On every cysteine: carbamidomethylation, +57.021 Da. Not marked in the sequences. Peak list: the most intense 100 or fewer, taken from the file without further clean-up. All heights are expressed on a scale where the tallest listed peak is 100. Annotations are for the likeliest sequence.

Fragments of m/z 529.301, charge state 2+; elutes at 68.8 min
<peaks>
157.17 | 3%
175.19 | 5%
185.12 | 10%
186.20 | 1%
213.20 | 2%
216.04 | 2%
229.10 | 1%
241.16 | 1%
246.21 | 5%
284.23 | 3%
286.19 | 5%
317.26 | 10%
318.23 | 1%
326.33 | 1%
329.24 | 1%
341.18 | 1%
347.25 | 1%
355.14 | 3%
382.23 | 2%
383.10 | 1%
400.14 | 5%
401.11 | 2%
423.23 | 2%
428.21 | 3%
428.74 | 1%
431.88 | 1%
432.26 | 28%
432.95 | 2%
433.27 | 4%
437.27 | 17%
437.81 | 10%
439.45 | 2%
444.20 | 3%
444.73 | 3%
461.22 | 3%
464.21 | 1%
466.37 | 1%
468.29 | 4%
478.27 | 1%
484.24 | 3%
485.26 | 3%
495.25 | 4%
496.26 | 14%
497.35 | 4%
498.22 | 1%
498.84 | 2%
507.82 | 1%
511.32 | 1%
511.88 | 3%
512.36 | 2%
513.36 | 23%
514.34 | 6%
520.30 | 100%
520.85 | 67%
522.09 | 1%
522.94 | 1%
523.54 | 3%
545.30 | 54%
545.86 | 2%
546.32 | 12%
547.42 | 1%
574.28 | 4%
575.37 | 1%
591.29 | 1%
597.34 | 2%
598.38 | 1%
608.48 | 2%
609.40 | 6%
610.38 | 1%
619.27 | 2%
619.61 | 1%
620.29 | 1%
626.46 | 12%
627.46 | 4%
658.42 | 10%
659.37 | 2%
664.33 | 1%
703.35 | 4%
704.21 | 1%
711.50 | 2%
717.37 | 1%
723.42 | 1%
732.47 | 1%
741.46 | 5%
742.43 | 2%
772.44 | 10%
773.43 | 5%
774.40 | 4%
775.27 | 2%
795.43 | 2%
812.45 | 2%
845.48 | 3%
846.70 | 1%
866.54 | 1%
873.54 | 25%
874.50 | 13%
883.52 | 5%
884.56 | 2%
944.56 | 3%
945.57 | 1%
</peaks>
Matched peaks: 175.19: y1+ +R, 246.21: y2+ +A, 317.26: y3+ +A, 432.26: y4+ +D, 545.30: y5+ +L, 658.42: y6+ +L, 772.44: y7+ +N, 873.54: y8+ +T, 437.27: y8++, 944.56: y9+ +A, 185.12: b2+ +LA, 286.19: b3+ +T, 400.14: b4+ +N, 513.36: b5+ +L, 626.46: b6+ +L, 741.46: b7+ +D, 812.45: b8+ +A, 883.52: b9+ +A, 382.23: b4-H2O+, 495.25: b5-H2O+, 496.26: b5-NH3+, 608.48: b6-H2O+, 609.40: b6-NH3+, 520.30: p-H2O++, 401.11: b4+ isotope, 497.35: b5-NH3+ isotope, 514.34: b5+ isotope, 610.38: b6-NH3+ isotope, 627.46: b6+ isotope, 659.37: y6+ isotope, 742.43: b7+ isotope, 773.43: y7+ isotope, 874.50: y8+ isotope, 884.56: b9+ isotope, 945.57: y9+ isotope
Top candidate: LATNLLDAAR [99%]
PTMs: none; Molecular formula: C45H80N14O15; Calculated monoisotopic mass: 1056.5928 Da; Explained intensity: 66%; Cleavages seen: 9 of 9; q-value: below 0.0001; Organism: Prymnesium parvum; Measured neutral mass: 1056.587 Da; Order not shown by the fragments: none

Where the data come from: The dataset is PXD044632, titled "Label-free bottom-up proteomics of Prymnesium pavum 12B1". Biological source: Prymnesium parvum. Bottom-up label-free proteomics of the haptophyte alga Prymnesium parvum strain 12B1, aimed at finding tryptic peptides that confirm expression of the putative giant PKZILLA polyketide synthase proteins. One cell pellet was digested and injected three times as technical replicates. The sample: strain: 12B1; material: lyophilized cell pellet; extract: tryptic peptides (urea/SDS lysate). Digestion: trypsin. Acquisition: CID on Orbitrap Fusion. Fragment tolerance: 0.5 m/z.